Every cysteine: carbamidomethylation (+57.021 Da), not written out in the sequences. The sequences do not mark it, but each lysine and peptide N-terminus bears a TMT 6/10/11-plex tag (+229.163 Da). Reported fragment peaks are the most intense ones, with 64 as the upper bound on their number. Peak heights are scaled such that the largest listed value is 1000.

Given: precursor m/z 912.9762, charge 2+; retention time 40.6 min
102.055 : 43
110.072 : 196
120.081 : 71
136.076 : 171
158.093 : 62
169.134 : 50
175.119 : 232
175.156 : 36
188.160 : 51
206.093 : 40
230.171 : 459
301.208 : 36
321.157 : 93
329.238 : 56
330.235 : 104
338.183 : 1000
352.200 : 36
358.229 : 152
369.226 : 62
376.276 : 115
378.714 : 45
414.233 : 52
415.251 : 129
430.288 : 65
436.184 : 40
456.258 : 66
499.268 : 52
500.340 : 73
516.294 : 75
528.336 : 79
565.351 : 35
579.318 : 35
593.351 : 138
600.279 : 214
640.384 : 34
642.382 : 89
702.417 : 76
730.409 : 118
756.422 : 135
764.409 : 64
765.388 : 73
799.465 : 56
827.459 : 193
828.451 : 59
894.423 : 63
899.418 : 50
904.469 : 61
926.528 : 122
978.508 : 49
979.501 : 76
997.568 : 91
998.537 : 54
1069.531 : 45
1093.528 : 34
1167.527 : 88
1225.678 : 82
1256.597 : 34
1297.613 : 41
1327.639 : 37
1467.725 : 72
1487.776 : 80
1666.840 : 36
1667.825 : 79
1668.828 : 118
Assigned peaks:
ion	m/z
imm F	120.08
imm Y	136.08
y1-NH3	158.09
y1	175.12
tag ion	230.17
y2-NH3	321.16
a1	330.24
y2	338.18
b1	358.23
b2	415.25
y3-NH3	436.18
a3	500.34
b3	528.34
y4	600.28
b4	642.38
b5	756.42
a6	799.47
b6	827.46
parent-NH3++	904.47
b7	926.53
b8	997.57
y9	1069.53
b10	1225.68
y11	1297.61
y13	1467.73
b12	1487.78
Possible identities: {"QGLNNAVALDFDYR": 0.99}
Mods: only the fixed ones | Share of listed intensity explained: 62% | Cleavages seen: 11 of 13 | Stretches of unproven order: L9-D10, F11-D12
Likely also present: VTYHPDGPEGQAYDVDFTPPFR (3+), giving b2 430.29, y4 516.29, b3 593.35, b4 730.41, y6 764.41, y8 978.51, y9 1093.53, y10 1256.60, y11 1327.64

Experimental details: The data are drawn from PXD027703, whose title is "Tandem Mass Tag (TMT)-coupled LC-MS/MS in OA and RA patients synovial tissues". Sample organism: Homo sapiens. Digestion enzyme: trypsin. Recorded with HCD fragmentation (instrument: Q Exactive).